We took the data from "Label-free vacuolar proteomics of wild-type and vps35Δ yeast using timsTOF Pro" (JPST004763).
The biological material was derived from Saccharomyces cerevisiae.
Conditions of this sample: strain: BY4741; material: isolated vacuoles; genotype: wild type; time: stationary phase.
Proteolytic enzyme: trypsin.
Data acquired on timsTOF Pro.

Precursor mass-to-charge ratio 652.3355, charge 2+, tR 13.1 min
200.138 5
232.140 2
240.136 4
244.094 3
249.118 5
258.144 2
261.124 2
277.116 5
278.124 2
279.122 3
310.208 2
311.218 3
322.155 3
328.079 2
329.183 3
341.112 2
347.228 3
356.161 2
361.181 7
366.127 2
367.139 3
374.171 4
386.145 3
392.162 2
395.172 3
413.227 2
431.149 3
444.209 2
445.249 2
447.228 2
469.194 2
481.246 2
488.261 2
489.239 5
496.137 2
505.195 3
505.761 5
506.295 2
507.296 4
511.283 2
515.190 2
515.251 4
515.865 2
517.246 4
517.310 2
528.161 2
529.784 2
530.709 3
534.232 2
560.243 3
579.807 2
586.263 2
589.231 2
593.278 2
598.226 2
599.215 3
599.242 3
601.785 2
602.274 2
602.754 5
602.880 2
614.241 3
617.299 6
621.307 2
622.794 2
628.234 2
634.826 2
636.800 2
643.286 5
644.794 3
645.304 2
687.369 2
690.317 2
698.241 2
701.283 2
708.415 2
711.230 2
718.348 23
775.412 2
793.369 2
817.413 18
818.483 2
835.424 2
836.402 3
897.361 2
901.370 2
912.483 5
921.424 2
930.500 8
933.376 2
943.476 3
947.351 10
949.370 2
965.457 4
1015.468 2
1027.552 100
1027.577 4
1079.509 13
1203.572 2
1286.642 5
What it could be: {"FEPIVTQQEGR": "almost certain"}
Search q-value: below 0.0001; Taxon: Saccharomyces cerevisiae; Precursor neutral mass: 1302.656 Da; Stretches of unproven order: F1-E2, G10-R11
Fragment ions: 232.140 (y2), 249.118 (a2), 277.116 (b2), 329.183 (VTQ internal), 356.161 (b3-H2O), 361.181 (y3), 374.171 (b3), 489.239 (y4), 505.761 (y9-NH3^2), 617.299 (y5), 687.369 (b6), 718.348 (y6), 817.413 (y7), 912.483 (y8-H2O), 930.500 (y8), 943.476 (b8), 1027.552 (y9)